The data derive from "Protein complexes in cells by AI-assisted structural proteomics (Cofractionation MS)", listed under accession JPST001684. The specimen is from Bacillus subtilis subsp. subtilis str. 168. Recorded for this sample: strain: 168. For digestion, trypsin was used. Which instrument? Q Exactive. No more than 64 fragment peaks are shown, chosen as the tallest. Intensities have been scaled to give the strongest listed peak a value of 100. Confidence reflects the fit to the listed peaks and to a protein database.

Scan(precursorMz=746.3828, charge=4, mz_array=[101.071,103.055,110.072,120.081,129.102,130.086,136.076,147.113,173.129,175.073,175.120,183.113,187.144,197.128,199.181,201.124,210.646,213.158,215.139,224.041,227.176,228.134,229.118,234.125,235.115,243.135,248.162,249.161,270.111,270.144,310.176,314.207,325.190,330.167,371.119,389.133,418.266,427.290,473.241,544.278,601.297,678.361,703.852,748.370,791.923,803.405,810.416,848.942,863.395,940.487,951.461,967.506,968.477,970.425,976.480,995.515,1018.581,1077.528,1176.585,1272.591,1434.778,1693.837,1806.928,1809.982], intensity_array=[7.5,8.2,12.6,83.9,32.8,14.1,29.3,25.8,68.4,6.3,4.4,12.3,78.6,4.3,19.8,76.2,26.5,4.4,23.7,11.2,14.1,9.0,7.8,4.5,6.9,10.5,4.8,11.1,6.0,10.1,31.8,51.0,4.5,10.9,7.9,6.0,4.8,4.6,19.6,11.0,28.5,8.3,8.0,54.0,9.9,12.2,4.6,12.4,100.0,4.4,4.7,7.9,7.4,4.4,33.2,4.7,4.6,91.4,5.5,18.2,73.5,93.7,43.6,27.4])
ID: SSLPHGVASDKLIESGDLVTLDFGAYYK, 0.99
PTMs: none; Theoretical neutral mass: 2981.5022 Da; Explained intensity: 84%; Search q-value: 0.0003; Protein match: Uncharacterized peptidase YqhT (yqhT, P54518); Position in protein: 191-218; Organism: Bacillus subtilis
Fragment annotation:
y7 863.395
b17 1693.837
y9 1077.528
immonium F 120.081
int. TL-CO 187.144
int. SL 201.124
b14 1434.778
int. SL-CO 173.129
y6 748.370
int. LVT 314.207
b18 1806.928
y8 976.480
y1-H2O 129.102
y2 310.176
immonium Y 136.076
y5 601.297
y1 147.113
int. TL 215.139
int. LI-CO 199.181
y3 473.241
int. LI 227.176
y1-NH3 130.086
immonium H 110.072
int. SL-H2O 183.113
y4 544.278
int. IES 330.167
int. IE 243.135
b3-H2O 270.144
int. GVA 228.134
b7 678.361
int. DL 229.118
b2 175.073
int. ESGD 389.133
y10 1176.585
b10 951.461
b20-NH3²⁺ 995.515
int. LVTL 427.290
int. TL-H2O 197.128